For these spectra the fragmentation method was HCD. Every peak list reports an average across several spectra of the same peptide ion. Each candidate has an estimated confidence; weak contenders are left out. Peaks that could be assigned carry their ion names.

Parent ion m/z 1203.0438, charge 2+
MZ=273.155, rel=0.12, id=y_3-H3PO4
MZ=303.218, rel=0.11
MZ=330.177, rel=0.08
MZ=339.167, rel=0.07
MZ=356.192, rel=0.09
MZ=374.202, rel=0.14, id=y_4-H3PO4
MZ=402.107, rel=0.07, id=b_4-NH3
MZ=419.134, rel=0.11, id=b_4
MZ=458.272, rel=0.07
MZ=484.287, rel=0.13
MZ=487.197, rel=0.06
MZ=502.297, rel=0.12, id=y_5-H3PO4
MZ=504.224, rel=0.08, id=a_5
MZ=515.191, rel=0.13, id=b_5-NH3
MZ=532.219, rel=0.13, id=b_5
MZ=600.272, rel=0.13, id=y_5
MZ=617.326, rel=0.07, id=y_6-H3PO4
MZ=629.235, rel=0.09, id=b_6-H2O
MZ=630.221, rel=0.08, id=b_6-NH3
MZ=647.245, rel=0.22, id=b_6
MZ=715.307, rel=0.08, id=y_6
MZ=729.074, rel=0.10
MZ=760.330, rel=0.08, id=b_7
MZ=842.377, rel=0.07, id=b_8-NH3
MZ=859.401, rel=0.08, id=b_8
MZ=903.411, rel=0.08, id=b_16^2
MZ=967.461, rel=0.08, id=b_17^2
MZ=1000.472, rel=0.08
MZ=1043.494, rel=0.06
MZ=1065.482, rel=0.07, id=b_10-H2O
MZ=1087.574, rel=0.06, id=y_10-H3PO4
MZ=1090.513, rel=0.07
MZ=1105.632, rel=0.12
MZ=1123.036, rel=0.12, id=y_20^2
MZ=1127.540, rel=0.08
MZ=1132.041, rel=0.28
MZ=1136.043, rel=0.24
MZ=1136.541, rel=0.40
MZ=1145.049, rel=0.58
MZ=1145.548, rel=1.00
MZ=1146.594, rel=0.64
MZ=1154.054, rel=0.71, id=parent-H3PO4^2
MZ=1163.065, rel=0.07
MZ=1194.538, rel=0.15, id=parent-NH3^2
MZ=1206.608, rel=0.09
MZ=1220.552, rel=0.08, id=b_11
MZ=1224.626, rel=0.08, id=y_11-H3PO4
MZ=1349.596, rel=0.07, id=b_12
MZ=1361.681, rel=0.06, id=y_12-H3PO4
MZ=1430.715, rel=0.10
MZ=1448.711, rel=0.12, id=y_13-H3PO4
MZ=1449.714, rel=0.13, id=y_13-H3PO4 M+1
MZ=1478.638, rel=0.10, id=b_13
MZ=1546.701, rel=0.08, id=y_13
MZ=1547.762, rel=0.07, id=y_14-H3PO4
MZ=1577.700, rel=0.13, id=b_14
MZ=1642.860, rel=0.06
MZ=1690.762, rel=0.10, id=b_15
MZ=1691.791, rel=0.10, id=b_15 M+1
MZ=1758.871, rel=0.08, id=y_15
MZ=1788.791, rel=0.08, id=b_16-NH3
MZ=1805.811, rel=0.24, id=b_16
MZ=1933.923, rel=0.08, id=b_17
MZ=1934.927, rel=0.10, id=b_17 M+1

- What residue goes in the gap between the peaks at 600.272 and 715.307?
  The gap is 115.035, which matches aspartate (D), residue mass 115.027.

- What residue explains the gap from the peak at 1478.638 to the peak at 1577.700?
  gap=99.062; residue=valine (V); residue mass=99.068

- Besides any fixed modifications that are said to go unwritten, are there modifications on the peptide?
  Modified: yes (carbamidomethylation on C1 and phosphorylation on S19).

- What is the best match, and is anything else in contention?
  C[Carbamidomethyl]GSNIDLVSHHEEVLDKTS[Phospho]GK
Match confidence: 0.85
Other candidates: C[Carbamidomethyl]GSNIDLVSHHEEVLDKT[Phospho]SGK (0.15)
Localization is not certain.

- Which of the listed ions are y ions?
  y5, y6, y13, y15 and y20.

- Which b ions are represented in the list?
  b4, b5, b6, b7, b8, b11, b12, b13, b14, b15, b16 and b17.

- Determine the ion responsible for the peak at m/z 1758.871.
  The peak at m/z 1758.871 is the ion y_15, which here means the last 15 residues (LVSHHEEVLDKTSGK), charge 1+.